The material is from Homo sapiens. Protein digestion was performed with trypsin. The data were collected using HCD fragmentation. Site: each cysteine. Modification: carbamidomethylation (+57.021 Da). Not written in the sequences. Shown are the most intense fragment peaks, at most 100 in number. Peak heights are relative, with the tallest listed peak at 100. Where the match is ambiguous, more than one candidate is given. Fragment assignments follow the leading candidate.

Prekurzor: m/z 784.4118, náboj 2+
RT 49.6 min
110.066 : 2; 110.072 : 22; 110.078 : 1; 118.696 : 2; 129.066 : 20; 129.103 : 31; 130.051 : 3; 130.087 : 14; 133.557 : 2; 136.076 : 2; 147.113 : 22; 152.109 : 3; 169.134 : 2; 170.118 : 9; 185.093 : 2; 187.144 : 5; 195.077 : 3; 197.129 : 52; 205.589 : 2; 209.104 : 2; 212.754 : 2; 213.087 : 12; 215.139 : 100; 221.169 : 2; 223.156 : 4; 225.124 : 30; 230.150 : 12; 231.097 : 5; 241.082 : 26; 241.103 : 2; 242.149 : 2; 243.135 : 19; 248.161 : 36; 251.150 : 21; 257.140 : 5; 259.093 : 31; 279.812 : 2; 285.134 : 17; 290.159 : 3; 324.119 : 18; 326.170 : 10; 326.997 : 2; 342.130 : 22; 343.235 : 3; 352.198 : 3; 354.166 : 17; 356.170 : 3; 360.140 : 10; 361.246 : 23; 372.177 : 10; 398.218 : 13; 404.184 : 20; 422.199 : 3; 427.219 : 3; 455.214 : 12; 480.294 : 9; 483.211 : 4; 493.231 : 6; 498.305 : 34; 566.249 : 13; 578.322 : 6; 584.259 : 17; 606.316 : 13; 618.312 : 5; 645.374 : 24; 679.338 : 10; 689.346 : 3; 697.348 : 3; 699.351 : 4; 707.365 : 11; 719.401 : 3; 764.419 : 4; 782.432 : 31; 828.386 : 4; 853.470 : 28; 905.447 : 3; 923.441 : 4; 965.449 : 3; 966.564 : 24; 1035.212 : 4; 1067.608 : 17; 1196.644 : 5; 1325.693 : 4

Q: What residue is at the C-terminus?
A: Lysine, symbol K.

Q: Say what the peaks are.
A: y1 = 147.113 | y2 = 248.161 | y3 = 361.246 | y4 = 498.305 | y5 = 645.374 | y6 = 782.432 | y7 = 853.470 | y8 = 966.564 | y9 = 1067.608 | y10 = 1196.644 | y11 = 1325.693 | b2 = 243.135 | b3 = 372.177 | b8 = 923.441 | y1-18 = 129.103 | y1-17 = 130.087 | y2-18 = 230.150 | y3-18 = 343.235 | y4-18 = 480.294 | y6-18 = 764.419 | b2-18 = 225.124 | b3-18 = 354.166 | b4-18 = 483.211 | b5-18 = 584.259 | b6-18 = 697.348 | b8-18 = 905.447 | a2 = 215.139 | AH internal = 209.104 | ET-18 internal = 213.087 | HL-28 internal = 223.156 | ET internal = 231.097 | EE-18 internal = 241.082 | HL internal = 251.150 | HF-28 internal = 257.140 | EE internal = 259.093 | HF internal = 285.134 | EET-18 internal = 342.130 | HLT internal = 352.198 | AHF internal = 356.170 | EET internal = 360.140 | FHL internal = 398.218 | AHFH internal = 493.231 | imm(H) = 110.072

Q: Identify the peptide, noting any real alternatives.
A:
1. Q[Deamidated]IEETLAHFHLTK [99%]

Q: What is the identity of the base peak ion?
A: m/z 215.139 is due to a2, that is, the first 2 residues (QI), charge 1+, minus CO.

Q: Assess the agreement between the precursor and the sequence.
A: The calculated m/z is 784.4094, so the error is +3.1 ppm.

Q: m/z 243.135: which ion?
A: It is b2 at m/z 243.135: the first 2 residues (QI), charge 1+.